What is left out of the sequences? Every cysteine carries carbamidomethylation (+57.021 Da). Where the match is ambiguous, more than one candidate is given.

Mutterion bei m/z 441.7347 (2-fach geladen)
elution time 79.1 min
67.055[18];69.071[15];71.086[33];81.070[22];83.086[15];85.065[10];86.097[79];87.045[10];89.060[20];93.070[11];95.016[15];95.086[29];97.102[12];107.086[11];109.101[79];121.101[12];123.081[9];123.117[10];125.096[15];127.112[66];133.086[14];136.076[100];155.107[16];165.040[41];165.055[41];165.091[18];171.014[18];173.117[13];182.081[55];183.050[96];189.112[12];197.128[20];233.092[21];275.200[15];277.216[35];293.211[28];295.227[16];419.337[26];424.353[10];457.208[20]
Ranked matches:
1. [-17.0265]-QLYSLLY, tentative, 60%
Observed mass: 881.455 Da
Assigned peaks:
mz,ion
182.081,y1+
457.208,b4-H2O+
197.128,a2+
86.097,imm L/I
136.076,imm Y

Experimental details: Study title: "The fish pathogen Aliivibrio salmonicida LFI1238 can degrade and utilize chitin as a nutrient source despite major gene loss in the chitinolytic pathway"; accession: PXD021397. Source species: Aliivibrio salmonicida LFI1238. Sample details: strain: LFI1238; medium: minimal medium with 1% beta-chitin as sole carbon source; time: mid-exponential phase. Proteins were cut into peptides with trypsin. Acquisition: HCD on Q Exactive.